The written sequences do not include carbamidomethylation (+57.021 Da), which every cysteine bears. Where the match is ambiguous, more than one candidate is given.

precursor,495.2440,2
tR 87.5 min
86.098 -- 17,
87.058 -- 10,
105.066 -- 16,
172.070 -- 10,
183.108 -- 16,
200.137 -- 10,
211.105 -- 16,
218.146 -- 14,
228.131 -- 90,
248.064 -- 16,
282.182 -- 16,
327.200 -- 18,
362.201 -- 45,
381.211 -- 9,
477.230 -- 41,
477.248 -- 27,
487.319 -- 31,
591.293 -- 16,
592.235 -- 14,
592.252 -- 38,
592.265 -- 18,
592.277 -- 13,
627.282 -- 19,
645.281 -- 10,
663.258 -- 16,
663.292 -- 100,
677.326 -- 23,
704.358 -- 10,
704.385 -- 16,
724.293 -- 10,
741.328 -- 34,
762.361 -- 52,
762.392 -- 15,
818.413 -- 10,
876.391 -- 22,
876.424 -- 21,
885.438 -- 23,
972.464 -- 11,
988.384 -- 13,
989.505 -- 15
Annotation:
imm(L/I): 86.098
b2: 172.070
y2-H2O: 200.137
y2: 218.146
y4: 477.248
y5: 591.293
y6: 704.385
y7: 818.413
Ranking:
* NGNLNMQAK, 90%
Modifications: none; Molecular formula: C39H68N14O14S; Precursor mass error: -2.6 ppm; Intensity explained: 13%; Bond coverage: 5 of 8; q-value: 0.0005; Organism: Helicobacter pylori; Observed mass: 988.473 Da

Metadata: Protease: trypsin.